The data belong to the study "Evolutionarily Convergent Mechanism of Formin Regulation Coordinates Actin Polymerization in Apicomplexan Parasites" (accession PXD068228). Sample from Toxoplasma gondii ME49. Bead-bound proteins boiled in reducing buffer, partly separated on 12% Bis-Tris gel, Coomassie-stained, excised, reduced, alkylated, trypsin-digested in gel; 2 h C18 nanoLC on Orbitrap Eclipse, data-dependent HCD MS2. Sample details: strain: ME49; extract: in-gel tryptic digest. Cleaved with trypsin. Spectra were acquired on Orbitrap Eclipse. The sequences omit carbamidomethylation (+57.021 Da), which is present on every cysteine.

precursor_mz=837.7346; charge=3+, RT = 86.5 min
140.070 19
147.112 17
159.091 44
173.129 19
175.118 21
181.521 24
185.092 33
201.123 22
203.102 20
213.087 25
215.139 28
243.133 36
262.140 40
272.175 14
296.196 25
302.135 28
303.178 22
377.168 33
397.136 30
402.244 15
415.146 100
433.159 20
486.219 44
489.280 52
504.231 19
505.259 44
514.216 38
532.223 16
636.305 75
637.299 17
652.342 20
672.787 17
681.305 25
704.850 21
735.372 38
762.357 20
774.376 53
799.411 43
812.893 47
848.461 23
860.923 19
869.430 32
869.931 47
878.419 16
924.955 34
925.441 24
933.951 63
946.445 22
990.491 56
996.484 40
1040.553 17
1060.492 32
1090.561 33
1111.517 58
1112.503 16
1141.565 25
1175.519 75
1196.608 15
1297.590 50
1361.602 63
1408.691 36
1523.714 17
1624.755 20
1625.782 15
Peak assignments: b4-18 415.146; y5 636.305; y16^2 933.951; y17^2 990.491; y15^2+i 869.931; y14^2 812.893; y4 505.259; y2 262.140; b5-18 514.216; y6 735.372; internal IE 243.133; y12 1408.691; y16-18^2 924.955; y3 377.168; y9 1090.561; y15^2 869.430; internal LT 215.139; internal SDV 302.135; b2-18 213.087; y16-17^2 925.441; y7 848.461; y12^2 704.850; y13^2 762.357; b4 433.159; a2 203.102; y14 1624.755; y15-17^2 860.923; a5 504.231; y1 147.112; y13 1523.714; b5 532.223
Leading candidate: ETSDVIELTDGNFNQLVMKDDK
Certainty: 99%
Also possible: none in contention
PTMs: none
Calculated monoisotopic mass: 2510.1846 Da
Mass error: -1.1 ppm
Explained intensity: 51%
Cleavages seen: 15 of 21
Residues the ladder does not order: E1-D4, G11-F13, N14-Q15
Another precursor seems to contribute: LSIWDNM(ox)FYSVQR, 2+, precursor 837.90. Ions: y1 175.118; b2 201.123; y2 303.178; y3 402.244; y4 489.280; y5 652.342; y6 799.411; y7 946.445; y8 1060.492; y9 1175.519; y10 1361.602